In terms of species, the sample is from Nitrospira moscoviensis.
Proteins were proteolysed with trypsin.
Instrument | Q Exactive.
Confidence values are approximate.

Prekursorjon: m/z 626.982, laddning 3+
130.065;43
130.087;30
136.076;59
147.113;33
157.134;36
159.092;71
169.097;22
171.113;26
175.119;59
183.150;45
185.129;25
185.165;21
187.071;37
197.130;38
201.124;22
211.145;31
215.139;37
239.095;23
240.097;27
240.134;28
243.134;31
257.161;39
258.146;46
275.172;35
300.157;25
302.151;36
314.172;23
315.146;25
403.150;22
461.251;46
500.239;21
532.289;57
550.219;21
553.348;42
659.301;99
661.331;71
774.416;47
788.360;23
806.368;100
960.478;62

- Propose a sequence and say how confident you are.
  KQSDEAFLGEIEAWQK
Confidence in the match: firm
Alternative assignments: none

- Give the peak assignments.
  - b7, 806.368
- b6, 659.301
- y5, 661.331
- imm(W), 159.092
- y8, 960.478
- y4, 532.289
- y6, 774.416
- y2-17, 258.146
- y3, 461.251
- b2, 257.161
- int(GE), 187.071
- int(EI-28), 215.139
- y2, 275.172
- y1, 147.113
- int(EI), 243.134
- y1-17, 130.087
- b2-17, 240.134
- int(LG), 171.113
- int(LGE), 300.157
- int(WQ), 315.146
- int(IEA), 314.172
- b7-18, 788.360
- int(SDEA), 403.150

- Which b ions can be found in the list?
  b2, b6 and b7.

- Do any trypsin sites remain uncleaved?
  Count: 1. Location: after K1.

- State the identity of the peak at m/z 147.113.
  The peak at m/z 147.113 is the ion y1, which here means the last residue (K), charge 1+.

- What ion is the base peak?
  m/z 806.368: b7, the first 7 residues (KQSDEAF), charge 1+.